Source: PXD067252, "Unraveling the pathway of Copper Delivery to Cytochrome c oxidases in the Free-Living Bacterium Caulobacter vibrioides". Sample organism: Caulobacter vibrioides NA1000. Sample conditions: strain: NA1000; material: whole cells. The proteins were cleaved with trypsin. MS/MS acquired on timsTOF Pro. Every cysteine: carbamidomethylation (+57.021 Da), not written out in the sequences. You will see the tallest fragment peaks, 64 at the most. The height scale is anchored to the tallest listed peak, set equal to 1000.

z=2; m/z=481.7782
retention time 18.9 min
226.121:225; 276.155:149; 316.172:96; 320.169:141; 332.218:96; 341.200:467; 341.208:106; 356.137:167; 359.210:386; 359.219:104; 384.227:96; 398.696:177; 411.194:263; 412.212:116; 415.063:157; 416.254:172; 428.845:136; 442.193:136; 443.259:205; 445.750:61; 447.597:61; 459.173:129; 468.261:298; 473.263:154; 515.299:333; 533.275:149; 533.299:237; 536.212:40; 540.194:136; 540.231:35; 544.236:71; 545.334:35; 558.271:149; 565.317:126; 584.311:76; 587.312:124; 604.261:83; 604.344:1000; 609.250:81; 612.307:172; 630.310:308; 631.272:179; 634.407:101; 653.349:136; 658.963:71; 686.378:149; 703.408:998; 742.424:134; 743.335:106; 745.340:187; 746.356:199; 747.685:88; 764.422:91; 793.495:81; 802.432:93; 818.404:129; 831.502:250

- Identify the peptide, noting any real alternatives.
  MKVAASSLR - 99%

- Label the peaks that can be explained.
  b3-H2O 341.200; b3 359.210; y8++ 416.254; parent-NH3++ 473.263; y5 533.299; y6-NH3 587.312; y6 604.344; y7-NH3 686.378; y7 703.408; y8 831.502

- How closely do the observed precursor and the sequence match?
  Calculated m/z 481.7762 implies an error of +4.1 ppm.

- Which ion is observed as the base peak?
  That peak, m/z 604.344, is y6: the last 6 residues (AASSLR), charge 1+.